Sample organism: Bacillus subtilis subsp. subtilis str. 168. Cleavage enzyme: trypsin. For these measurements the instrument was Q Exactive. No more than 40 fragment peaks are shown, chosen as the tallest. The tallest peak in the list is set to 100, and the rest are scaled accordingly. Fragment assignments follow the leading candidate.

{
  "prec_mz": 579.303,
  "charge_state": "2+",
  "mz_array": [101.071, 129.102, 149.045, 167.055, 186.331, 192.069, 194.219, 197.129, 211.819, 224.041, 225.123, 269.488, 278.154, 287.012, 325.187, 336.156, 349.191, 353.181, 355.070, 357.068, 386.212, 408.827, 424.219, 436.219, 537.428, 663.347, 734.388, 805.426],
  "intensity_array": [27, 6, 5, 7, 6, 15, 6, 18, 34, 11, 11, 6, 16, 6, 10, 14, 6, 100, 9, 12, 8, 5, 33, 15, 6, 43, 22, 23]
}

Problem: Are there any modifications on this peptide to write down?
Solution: Yes, modified as follows: cyclisation to pyroglutamate on the N-terminus.

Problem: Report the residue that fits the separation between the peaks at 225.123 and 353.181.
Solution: Gap of 128.058 observed, consistent with residue mass 128.059 for glutamine (Q).

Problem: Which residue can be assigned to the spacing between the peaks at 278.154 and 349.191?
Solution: The step is 71.037; alanine (A) has residue mass 71.037 and matches it.

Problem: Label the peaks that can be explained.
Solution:
mz,ion
278.154,y2 +MK
349.191,y3 +A
436.219,y4 +S
663.347,y7 +GGI
734.388,y8 +A
805.426,y9 +A
225.123,b2 +(-17.03)-QL
353.181,b3 +Q
424.219,b4 +A
129.102,y1-H2O
336.156,b3-NH3
197.129,a2
325.187,a3
101.071,imm. Q

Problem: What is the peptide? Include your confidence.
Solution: (-17.03)-QLQAAGGISAMK
How sure: 0.99

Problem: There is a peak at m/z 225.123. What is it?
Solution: The annotation at m/z 225.123 is b2, which stands for the first 2 residues (QL), charge 1+.

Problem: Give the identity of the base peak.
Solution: m/z 353.181 is identified as b3, representing the first 3 residues (QLQ), charge 1+.

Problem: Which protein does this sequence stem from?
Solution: Cell division protein FtsZ (ftsZ, P17865), residues 144 to 155.

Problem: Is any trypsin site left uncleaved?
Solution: Missed sites: 0.